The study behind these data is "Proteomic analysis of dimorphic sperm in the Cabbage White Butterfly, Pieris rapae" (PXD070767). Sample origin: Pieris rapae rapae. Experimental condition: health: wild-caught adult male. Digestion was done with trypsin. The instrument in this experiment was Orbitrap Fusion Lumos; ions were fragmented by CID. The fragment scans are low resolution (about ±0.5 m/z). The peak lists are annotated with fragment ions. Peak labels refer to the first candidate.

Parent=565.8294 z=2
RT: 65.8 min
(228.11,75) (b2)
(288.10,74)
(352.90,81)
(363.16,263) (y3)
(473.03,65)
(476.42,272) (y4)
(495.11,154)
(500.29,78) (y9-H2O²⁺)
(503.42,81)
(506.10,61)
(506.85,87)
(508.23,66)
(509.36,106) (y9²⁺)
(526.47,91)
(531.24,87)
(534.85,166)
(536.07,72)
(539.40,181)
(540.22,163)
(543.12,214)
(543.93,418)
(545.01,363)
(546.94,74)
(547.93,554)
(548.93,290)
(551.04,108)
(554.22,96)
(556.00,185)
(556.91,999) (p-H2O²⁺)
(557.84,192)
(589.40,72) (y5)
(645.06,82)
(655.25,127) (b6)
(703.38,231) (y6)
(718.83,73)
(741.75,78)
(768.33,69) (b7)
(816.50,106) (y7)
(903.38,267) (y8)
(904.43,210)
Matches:
- INSINLLSTR, firm
Theoretical neutral mass: 1129.6455 Da
Mass error: -1.1 ppm
Measured neutral mass: 1129.644 Da